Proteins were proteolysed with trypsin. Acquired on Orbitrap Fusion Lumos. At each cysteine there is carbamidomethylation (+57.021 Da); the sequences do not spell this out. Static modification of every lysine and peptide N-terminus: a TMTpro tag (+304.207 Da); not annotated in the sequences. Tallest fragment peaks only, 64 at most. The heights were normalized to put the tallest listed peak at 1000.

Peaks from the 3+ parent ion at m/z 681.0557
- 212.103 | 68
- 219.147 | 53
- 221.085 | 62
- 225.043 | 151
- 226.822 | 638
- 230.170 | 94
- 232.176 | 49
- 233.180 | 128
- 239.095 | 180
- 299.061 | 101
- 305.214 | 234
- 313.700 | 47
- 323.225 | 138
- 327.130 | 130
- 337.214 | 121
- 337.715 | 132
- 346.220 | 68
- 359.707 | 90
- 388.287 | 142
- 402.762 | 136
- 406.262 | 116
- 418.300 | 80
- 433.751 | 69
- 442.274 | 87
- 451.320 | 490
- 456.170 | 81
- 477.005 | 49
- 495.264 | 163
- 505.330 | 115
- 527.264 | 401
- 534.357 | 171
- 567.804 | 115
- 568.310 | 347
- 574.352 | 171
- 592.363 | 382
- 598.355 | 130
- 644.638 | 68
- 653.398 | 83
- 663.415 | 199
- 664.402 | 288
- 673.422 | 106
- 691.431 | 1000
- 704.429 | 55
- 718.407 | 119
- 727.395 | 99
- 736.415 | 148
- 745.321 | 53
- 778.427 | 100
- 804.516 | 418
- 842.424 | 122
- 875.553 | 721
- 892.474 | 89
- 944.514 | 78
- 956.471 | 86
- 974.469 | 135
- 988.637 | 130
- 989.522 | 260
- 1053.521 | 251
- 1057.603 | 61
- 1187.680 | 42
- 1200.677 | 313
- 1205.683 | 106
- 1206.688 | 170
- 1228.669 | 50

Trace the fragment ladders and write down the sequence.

The precursor ion (m/z 681.0557, charge 3+) has a neutral mass of 2040.145 Da.

The y series is read from the C-terminus and starts from water plus a proton (19.018):
y1 451.320: +432.302 = K(+304.21)
y2 598.355: +147.035 = M(+15.99)
y3 727.395: +129.040 = E
y4 842.424: +115.029 = D
y5 956.471: +114.047 = N
y6 1053.521: +97.050 = P
Beyond the last y ion, up to the whole peptide (MH+): 987.63 = a gap (residues unknown)

b ladder, starting at 1.007 for a proton, read from the N-terminus:
b1 406.262: +405.255 = T with the terminal +304.21
b2 505.330: +99.068 = V
b3 592.363: +87.033 = S
b4 691.431: +99.068 = V
b5 804.516: +113.085 = L/I
b6 875.553: +71.037 = A
b7 988.637: +113.084 = L/I

Spectrum assigned to TVSVLALPNDEM(ox)K (calc. 2040.142 Da). The masses do not tell L from I, so that choice is not read from the ladders.

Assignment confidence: high, 99%
Fragment ions:
m/z 212.103: int PN
m/z 305.214: cleaved tag
m/z 327.130: int PND
m/z 406.262: b1
m/z 451.320: y1
m/z 456.170: int PNDE
m/z 495.264: y6-CH4SO++
m/z 505.330: b2
m/z 527.264: y6++
m/z 534.357: y2-CH4SO
m/z 574.352: b3-H2O
m/z 592.363: b3
m/z 598.355: y2
m/z 673.422: b4-H2O
m/z 691.431: b4
m/z 727.395: y3
m/z 778.427: y4-CH4SO
m/z 804.516: b5
m/z 842.424: y4
m/z 875.553: b6
m/z 892.474: y5-CH4SO
m/z 956.471: y5
m/z 988.637: b7
m/z 989.522: y6-CH4SO
m/z 1053.521: y6